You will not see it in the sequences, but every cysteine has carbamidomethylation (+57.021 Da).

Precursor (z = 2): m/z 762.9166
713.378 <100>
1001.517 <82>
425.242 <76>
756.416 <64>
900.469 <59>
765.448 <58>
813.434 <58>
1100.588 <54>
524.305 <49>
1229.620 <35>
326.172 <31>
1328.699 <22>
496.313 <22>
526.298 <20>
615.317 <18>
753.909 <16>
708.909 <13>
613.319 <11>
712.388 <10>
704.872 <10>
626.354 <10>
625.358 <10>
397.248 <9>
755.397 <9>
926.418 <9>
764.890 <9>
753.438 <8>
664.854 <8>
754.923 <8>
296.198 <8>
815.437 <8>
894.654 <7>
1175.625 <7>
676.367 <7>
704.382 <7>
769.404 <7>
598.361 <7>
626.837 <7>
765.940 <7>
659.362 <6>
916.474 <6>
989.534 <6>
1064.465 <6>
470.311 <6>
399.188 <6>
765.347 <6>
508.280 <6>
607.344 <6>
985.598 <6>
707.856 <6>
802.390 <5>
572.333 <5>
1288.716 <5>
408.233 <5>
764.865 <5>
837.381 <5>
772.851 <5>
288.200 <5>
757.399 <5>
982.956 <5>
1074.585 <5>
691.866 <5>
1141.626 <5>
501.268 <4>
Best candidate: VPVEVTSGPSFHLR
Confidence in the match: 0.99
Calculated monoisotopic mass: 1523.8096 Da
Explained intensity: 73%
Fragment ions: [(288.20, "y2+"), (296.20, "b3+"), (326.17, "internal-PVE"), (397.25, "a4+"), (408.23, "y3-NH3+"), (425.24, "b4+"), (496.31, "a5+"), (501.27, "y9++"), (524.31, "b5+"), (572.33, "y4+"), (607.34, "b6-H2O+"), (613.32, "internal-PVEVTS"), (615.32, "y11++"), (625.36, "b6+"), (659.36, "y5+"), (664.85, "y12++"), (704.38, "y13-H2O++"), (704.87, "y13-NH3++"), (712.39, "b7+"), (713.38, "y13++"), (753.91, "p-H2O++"), (756.42, "y6+"), (769.40, "b8+"), (813.43, "y7+"), (900.47, "y8+"), (1001.52, "y9+"), (1100.59, "y10+"), (1229.62, "y11+"), (1328.70, "y12+")]

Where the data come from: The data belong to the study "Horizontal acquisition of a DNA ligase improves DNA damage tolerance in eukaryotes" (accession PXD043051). Organism of origin: Adineta vaga. Experimental condition: material: whole animal soluble protein extract. Protease: trypsin. Source instrument: timsTOF Pro.